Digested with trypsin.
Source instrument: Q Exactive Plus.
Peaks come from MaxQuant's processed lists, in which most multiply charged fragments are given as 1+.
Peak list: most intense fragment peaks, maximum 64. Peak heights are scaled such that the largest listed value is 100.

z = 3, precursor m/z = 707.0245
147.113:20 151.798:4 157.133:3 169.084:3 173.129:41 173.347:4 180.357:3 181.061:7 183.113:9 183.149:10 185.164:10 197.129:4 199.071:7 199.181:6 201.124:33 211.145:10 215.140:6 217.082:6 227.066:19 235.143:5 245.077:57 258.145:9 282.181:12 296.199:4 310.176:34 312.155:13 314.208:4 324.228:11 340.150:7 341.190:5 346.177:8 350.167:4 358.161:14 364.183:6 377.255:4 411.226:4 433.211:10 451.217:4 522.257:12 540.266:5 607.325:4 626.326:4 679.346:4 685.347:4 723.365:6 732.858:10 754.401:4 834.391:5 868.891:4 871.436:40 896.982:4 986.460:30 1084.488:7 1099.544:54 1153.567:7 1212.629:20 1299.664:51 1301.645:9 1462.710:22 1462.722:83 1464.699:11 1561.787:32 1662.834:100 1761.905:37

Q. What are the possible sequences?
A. EDIVTVYSILDFREEYK, 0.99

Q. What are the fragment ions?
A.
* 1662.834 = y13+
* 1462.722 = y11+
* 245.077 = b2+
* 1099.544 = y8+
* 1299.664 = y10+
* 173.129 = internal VT-CO
* 871.436 = y6+
* 1761.905 = y14+
* 310.176 = y2+
* 201.124 = internal VT
* 1561.787 = y12+
* 986.460 = y7+
* 147.113 = y1+
* 1212.629 = y9+
* 227.066 = b2-H2O+
* 358.161 = b3+
* 183.113 = internal VT-H2O
* 340.150 = b3-H2O+
* 217.082 = a2+
* 540.266 = b5-H2O+
* 451.217 = internal TVYS
* 296.199 = internal IVT-H2O
* 314.208 = internal IVT